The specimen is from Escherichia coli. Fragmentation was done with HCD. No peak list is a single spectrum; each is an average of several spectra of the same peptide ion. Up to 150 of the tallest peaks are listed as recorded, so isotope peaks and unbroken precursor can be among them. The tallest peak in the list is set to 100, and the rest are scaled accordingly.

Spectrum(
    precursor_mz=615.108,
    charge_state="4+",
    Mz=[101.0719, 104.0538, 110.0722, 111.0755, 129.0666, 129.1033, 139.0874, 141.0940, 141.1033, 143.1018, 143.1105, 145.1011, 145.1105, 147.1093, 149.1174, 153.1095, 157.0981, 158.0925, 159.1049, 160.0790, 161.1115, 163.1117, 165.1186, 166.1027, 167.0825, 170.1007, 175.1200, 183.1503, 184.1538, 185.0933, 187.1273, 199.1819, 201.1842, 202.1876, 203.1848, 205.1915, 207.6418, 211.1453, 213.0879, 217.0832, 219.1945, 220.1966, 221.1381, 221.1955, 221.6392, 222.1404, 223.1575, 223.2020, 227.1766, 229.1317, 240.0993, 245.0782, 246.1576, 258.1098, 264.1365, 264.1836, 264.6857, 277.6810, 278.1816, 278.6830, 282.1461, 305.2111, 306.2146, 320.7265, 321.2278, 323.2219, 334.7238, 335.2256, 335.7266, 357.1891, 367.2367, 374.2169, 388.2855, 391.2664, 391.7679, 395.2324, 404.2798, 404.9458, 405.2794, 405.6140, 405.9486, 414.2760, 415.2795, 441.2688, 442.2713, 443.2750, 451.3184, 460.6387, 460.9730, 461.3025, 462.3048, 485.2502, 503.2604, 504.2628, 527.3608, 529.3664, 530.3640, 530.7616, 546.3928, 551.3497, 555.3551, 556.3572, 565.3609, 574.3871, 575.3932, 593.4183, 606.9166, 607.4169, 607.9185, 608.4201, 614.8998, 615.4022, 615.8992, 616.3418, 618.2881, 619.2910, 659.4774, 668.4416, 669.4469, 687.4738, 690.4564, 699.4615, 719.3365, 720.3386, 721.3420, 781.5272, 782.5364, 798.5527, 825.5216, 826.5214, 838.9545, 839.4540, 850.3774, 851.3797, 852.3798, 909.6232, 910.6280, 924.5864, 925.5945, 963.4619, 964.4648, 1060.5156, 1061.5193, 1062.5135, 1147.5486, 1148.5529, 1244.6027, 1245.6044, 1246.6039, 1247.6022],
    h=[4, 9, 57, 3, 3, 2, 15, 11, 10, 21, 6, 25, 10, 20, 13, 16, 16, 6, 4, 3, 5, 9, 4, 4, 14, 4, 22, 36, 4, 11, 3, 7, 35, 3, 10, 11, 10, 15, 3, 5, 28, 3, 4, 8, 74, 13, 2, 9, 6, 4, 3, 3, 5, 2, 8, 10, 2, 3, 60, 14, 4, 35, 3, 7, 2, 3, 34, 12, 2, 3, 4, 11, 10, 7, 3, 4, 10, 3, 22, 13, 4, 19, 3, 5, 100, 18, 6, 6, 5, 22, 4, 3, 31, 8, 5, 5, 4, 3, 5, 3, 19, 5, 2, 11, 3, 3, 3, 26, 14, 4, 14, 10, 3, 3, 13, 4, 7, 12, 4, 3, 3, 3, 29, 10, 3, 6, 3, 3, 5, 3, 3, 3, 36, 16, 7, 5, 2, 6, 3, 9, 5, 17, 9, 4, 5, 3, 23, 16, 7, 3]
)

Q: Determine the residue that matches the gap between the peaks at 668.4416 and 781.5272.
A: Gap of 113.0856 observed, consistent with residue mass 113.0841 for leucine or isoleucine (L/I).

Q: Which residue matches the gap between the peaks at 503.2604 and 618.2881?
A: It works out to 115.0277, which fits aspartate (D) (residue mass 115.0269).

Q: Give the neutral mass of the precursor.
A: Result 2456.403 Da; calc: (m/z − 1.00728) × 4.

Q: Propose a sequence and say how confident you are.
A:
1. [iTRAQ8plex]-HILLK[iTRAQ8plex]PSPIMTDEQAR (0.99)

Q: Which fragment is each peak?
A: 175.1200 (y1), 246.1576 (y2), 374.2169 (y3), 503.2604 (y4), 618.2881 (y5), 719.3365 (y6), 850.3774 (y7), 963.4619 (y8), 1060.5156 (y9), 530.7616 (y9++), 1147.5486 (y10), 1244.6027 (y11), 838.9545 (y12++), 442.2713 (b1), 221.6392 (b1++), 555.3551 (b2), 278.1816 (b2++), 668.4416 (b3), 334.7238 (b3++), 781.5272 (b4), 391.2664 (b4++), 607.4169 (b5++), 405.2794 (b5+++), 699.4615 (b7++), 158.0925 (y1-NH3), 229.1317 (y2-NH3), 357.1891 (y3-NH3), 485.2502 (y4-H2O), 690.4564 (b7-H2O++), 414.2760 (a1), 527.3608 (a2), 157.0981 (int. PS-CO), 167.0825 (int. PS-H2O), 183.1503 (int. PI-CO), 185.0933 (int. PS), 199.1819 (int. IL-CO), 211.1453 (int. PI), 217.0832 (int. TD), 227.1766 (int. IL), 240.0993 (int. EQ-H2O), 245.0782 (int. DE), 258.1098 (int. EQ), 264.1365 (int. PSP-H2O), 282.1461 (int. PSP), 395.2324 (int. PSPI), 530.3640 (int. K[iTRAQ8plex]P), 546.3928 (int. LK[iTRAQ8plex]), 659.4774 (int. LLK[iTRAQ8plex]), 101.0719 (imm Q), 104.0538 (imm M), 110.0722 (imm H), 305.2111 (tag ion), 111.0755 (imm H M+1), 184.1538 (int. PI-CO M+1), 222.1404 (b1++ M+1), 278.6830 (b2++ M+1), 306.2146 (tag ion M+1), 335.2256 (b3++ M+1), 335.7266 (b3++ M+2), 391.7679 (b4++ M+1), 405.6140 (b5+++ M+1), 405.9486 (b5+++ M+2), 415.2795 (a1 M+1), 443.2750 (b1 M+1), 504.2628 (y4 M+1), 556.3572 (b2 M+1), 607.9185 (b5++ M+1), 608.4201 (b5++ M+2), 619.2910 (y5 M+1), 669.4469 (b3 M+1), 720.3386 (y6 M+1), 721.3420 (y6 M+2), 782.5364 (b4 M+1), 839.4540 (y12++ M+1), 851.3797 (y7 M+1), 852.3798 (y7 M+2), 964.4648 (y8 M+1), 1061.5193 (y9 M+1), 1062.5135 (y9 M+2), 1148.5529 (y10 M+1), 1245.6044 (y11 M+1), 1246.6039 (y11 M+2), 1247.6022 (y11 M+3)

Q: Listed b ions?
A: b1, b2, b3, b4, b5 and b7.